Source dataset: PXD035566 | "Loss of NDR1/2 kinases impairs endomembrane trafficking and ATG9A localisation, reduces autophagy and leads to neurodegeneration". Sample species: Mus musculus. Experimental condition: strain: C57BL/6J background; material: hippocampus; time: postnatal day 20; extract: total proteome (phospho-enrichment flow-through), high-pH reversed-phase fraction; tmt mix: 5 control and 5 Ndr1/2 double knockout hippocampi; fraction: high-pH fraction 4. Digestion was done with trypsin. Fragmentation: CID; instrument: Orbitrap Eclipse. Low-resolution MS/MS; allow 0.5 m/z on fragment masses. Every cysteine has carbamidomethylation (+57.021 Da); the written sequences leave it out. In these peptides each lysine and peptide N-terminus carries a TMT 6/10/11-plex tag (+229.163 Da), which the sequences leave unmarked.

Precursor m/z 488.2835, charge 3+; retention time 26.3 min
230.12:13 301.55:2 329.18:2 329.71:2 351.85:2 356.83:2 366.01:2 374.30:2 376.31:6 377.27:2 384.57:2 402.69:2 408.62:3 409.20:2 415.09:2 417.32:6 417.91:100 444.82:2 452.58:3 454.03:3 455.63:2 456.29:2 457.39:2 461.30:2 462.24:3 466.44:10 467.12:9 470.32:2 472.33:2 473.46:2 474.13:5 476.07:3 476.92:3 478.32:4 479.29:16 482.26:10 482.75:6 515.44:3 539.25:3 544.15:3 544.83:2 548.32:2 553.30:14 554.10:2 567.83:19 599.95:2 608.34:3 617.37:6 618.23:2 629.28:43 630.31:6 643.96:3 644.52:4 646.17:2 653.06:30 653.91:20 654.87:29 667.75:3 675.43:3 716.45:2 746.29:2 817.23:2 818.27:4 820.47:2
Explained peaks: y1 +K = 376.31, y6^2+ = 417.91, y10^2+ = 567.83, b1 +V = 329.18, b5 = 629.28, b6 +S = 716.45, b9^2+ or y7-H2O^2+ = 466.44, precursor-H2O^3+ = 482.26, y1 isotope = 377.27, b5 isotope = 630.31
Plausible peptides:
  VGAGDSSGARK	firm, 99%
Modified residues: only the fixed ones
Elemental formula: C55[13C]8H109N17[15N]2O20
Calculated monoisotopic mass: 1461.8305 Da
Error: -1.3 ppm
Intensity explained: 44%
Backbone bonds with an ion: 4 of 10
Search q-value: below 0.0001
From protein: Very-long-chain (3R)-3-hydroxyacyl-CoA dehydratase 2 (Hacd2, Q9D3B1)
Location: 20-30
Organism: Mus musculus
Neutral mass: 1461.829 Da